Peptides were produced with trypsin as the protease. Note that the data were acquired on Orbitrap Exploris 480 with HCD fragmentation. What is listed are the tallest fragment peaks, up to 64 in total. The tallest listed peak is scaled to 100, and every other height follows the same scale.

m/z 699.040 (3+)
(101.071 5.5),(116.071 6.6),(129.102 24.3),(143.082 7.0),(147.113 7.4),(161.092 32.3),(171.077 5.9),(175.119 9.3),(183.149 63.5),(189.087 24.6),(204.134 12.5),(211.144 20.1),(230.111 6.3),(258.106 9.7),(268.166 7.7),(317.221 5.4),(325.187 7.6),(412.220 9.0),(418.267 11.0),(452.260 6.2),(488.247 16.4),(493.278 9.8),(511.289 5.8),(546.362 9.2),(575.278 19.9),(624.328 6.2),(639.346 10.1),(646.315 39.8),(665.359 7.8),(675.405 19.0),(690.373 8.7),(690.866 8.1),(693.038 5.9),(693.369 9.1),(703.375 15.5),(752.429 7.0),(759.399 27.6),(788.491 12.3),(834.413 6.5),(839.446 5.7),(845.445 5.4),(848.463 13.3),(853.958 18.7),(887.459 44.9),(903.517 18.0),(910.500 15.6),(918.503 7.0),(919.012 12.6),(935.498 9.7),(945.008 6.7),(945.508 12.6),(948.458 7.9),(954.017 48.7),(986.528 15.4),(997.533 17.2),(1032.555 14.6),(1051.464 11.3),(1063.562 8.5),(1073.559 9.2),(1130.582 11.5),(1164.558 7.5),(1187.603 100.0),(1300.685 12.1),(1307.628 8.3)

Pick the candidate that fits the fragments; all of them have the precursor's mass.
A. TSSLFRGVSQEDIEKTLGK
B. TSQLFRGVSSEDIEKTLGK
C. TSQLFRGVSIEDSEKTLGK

Chosen: A (TSSLFRGVSQEDIEKTLGK). Match counts for b and y ions: 20 for A, 15 for B and 9 for C.

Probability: 99%
Peaks accounted for: 101.071 = Imm-Q | 129.102 = y1-18 | 147.113 = y1 | 161.092 = a2 | 171.077 = b2-18 | 189.087 = b2 | 204.134 = y2 | 258.106 = b3-18 | 317.221 = y3 | 418.267 = y4 | 452.260 = y8(2+) | 546.362 = y5 | 624.328 = y11(2+) | 665.359 = y18(3+) | 675.405 = y6 | 693.038 = prec-18(3+) | 693.369 = prec-17(3+) | 788.491 = y7 | 845.445 = y15-17(2+) | 848.463 = b8 | 853.958 = y15(2+) | 903.517 = y8 | 910.500 = y16(2+) | 935.498 = b9 | 945.008 = y17-18(2+) | 945.508 = y17-17(2+) | 954.017 = y17(2+) | 997.533 = y18(2+) | 1032.555 = y9 | 1063.562 = b10 | 1307.628 = b12